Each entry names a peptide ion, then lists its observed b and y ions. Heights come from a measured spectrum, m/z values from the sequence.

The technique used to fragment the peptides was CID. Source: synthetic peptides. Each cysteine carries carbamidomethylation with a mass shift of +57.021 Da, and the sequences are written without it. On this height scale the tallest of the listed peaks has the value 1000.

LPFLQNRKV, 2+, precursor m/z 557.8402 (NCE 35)
<p m="211.144" h="40"/> = b2,
<p m="246.181" h="20"/> = y2,
<p m="358.213" h="110"/> = b3,
<p m="379.238" h="30"/> = y6^2,
<p m="402.282" h="20"/> = y3,
<p m="435.253" h="10"/> = b7^2,
<p m="452.772" h="260"/> = y7^2,
<p m="471.297" h="40"/> = b4,
<p m="499.301" h="350"/> = b8^2,
<p m="501.298" h="1000"/> = y8^2,
<p m="516.325" h="80"/> = y4,
<p m="599.355" h="20"/> = b5,
<p m="644.384" h="170"/> = y5,
<p m="757.468" h="160"/> = y6,
<p m="869.499" h="30"/> = b7,
<p m="904.536" h="170"/> = y7,
<p m="1001.589" h="20"/> = y8

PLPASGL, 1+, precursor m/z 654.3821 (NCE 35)
<p m="276.155" h="40"/> = y3,
<p m="379.234" h="40"/> = b4,
<p m="444.245" h="1000"/> = y5,
<p m="466.266" h="90"/> = b5,
<p m="523.287" h="50"/> = b6,
<p m="557.329" h="20"/> = y6

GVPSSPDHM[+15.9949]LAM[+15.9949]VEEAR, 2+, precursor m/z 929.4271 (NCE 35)
<p m="603.310" h="20"/> = y5,
<p m="609.784" h="20"/> = y10^2,
<p m="715.824" h="118"/> = y12^2,
<p m="750.345" h="59"/> = y6,
<p m="759.340" h="59"/> = y13^2,
<p m="777.353" h="20"/> = b8,
<p m="821.382" h="39"/> = y7,
<p m="842.371" h="98"/> = b16^2,
<p m="851.382" h="1000"/> = y15^2,
<p m="1081.502" h="39"/> = y9,
<p m="1218.561" h="59"/> = y10,
<p m="1430.640" h="59"/> = y12

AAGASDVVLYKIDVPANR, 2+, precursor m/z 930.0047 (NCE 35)
<p m="289.162" h="10"/> = y2,
<p m="358.172" h="20"/> = b5,
<p m="360.199" h="10"/> = y3,
<p m="457.252" h="460"/> = y4,
<p m="473.199" h="50"/> = b6,
<p m="538.293" h="10"/> = b11^2,
<p m="556.320" h="900"/> = y5,
<p m="572.267" h="80"/> = b7,
<p m="644.375" h="60"/> = y11^2,
<p m="652.348" h="40"/> = b13^2,
<p m="671.336" h="370"/> = b8,
<p m="693.909" h="50"/> = y12^2,
<p m="701.882" h="30"/> = b14^2,
<p m="750.409" h="40"/> = b15^2,
<p m="751.422" h="70"/> = y13^2,
<p m="784.420" h="530"/> = b9,
<p m="785.927" h="200"/> = b16^2,
<p m="794.938" h="50"/> = y14^2,
<p m="830.457" h="60"/> = y15^2,
<p m="858.968" h="120"/> = y16^2,
<p m="894.486" h="80"/> = y17^2,
<p m="912.526" h="1000"/> = y8,
<p m="947.483" h="130"/> = b10,
<p m="1075.578" h="500"/> = b11,
<p m="1188.674" h="680"/> = y10,
<p m="1287.742" h="270"/> = y11,
<p m="1303.689" h="630"/> = b13,
<p m="1386.810" h="100"/> = y12,
<p m="1402.758" h="190"/> = b14,
<p m="1499.810" h="20"/> = b15,
<p m="1501.837" h="50"/> = y13,
<p m="1570.848" h="10"/> = b16,
<p m="1588.869" h="30"/> = y14,
<p m="1684.891" h="20"/> = b17

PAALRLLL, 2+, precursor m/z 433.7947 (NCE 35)
<p m="132.102" h="80"/> = y1,
<p m="169.097" h="187"/> = b2,
<p m="240.134" h="107"/> = b3,
<p m="245.186" h="93"/> = y2,
<p m="255.163" h="80"/> = b5^2,
<p m="257.689" h="13"/> = y4^2,
<p m="311.705" h="107"/> = b6^2,
<p m="353.218" h="80"/> = b4,
<p m="358.270" h="13"/> = y3,
<p m="368.247" h="1000"/> = b7^2,
<p m="385.268" h="27"/> = y7^2,
<p m="509.319" h="67"/> = b5,
<p m="514.371" h="147"/> = y4,
<p m="622.404" h="160"/> = b6,
<p m="627.455" h="120"/> = y5,
<p m="698.492" h="613"/> = y6,
<p m="735.488" h="253"/> = b7,
<p m="769.529" h="187"/> = y7

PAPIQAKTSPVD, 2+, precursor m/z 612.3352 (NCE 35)
<p m="330.166" h="70"/> = y3,
<p m="379.234" h="40"/> = b4,
<p m="417.198" h="20"/> = y4,
<p m="447.756" h="40"/> = b9^2,
<p m="479.764" h="20"/> = y9^2,
<p m="507.293" h="50"/> = b5,
<p m="518.246" h="20"/> = y5,
<p m="528.290" h="1000"/> = y10^2,
<p m="545.816" h="80"/> = b11^2,
<p m="563.809" h="70"/> = y11^2,
<p m="578.330" h="80"/> = b6,
<p m="646.341" h="60"/> = y6,
<p m="706.425" h="30"/> = b7,
<p m="717.378" h="120"/> = y7,
<p m="807.472" h="20"/> = b8,
<p m="845.436" h="160"/> = y8,
<p m="894.504" h="90"/> = b9,
<p m="958.520" h="30"/> = y9,
<p m="1055.573" h="220"/> = y10

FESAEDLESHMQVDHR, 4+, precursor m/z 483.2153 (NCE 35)
<p m="277.118" h="170"/> = b2,
<p m="312.178" h="60"/> = y2,
<p m="364.150" h="20"/> = b3,
<p m="417.868" h="150"/> = y10^3,
<p m="427.205" h="20"/> = y3,
<p m="435.187" h="20"/> = b4,
<p m="456.210" h="60"/> = y11^3,
<p m="499.225" h="20"/> = y12^3,
<p m="505.235" h="160"/> = y8^2,
<p m="522.904" h="60"/> = y13^3,
<p m="526.273" h="20"/> = y4,
<p m="551.914" h="1000"/> = y14^3,
<p m="564.230" h="30"/> = b5,
<p m="569.757" h="330"/> = y9^2,
<p m="594.929" h="30"/> = y15^3,
<p m="626.299" h="90"/> = y10^2,
<p m="679.257" h="100"/> = b6,
<p m="683.812" h="150"/> = y11^2,
<p m="702.790" h="10"/> = b12^2,
<p m="748.333" h="240"/> = y12^2,
<p m="783.852" h="10"/> = y13^2,
<p m="792.341" h="10"/> = b7

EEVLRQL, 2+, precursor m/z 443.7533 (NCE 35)
<p m="132.102" h="37"/> = y1,
<p m="259.092" h="61"/> = b2,
<p m="260.160" h="98"/> = y2,
<p m="314.711" h="183"/> = y5^2,
<p m="358.161" h="37"/> = b3,
<p m="378.206" h="98"/> = b6^2,
<p m="416.262" h="1000"/> = y3,
<p m="471.245" h="12"/> = b4,
<p m="529.346" h="415"/> = y4,
<p m="627.346" h="24"/> = b5,
<p m="628.414" h="159"/> = y5,
<p m="755.405" h="37"/> = b6

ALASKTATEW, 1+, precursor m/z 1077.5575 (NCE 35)
<p m="343.198" h="30"/> = b4,
<p m="471.293" h="80"/> = b5,
<p m="572.340" h="120"/> = b6,
<p m="607.272" h="20"/> = y5,
<p m="643.377" h="180"/> = b7,
<p m="735.367" h="70"/> = y6,
<p m="744.425" h="260"/> = b8,
<p m="822.399" h="140"/> = y7,
<p m="873.468" h="1000"/> = b9,
<p m="893.436" h="110"/> = y8,
<p m="1006.520" h="10"/> = y9

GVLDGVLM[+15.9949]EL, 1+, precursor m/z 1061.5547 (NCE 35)
<p m="385.208" h="50"/> = b4,
<p m="408.180" h="130"/> = y3,
<p m="442.230" h="10"/> = b5,
<p m="521.264" h="430"/> = y4,
<p m="541.298" h="190"/> = b6,
<p m="620.332" h="50"/> = y5,
<p m="654.382" h="290"/> = b7,
<p m="677.354" h="200"/> = y6,
<p m="792.381" h="290"/> = y7,
<p m="801.417" h="430"/> = b8,
<p m="905.465" h="600"/> = y8,
<p m="930.460" h="1000"/> = b9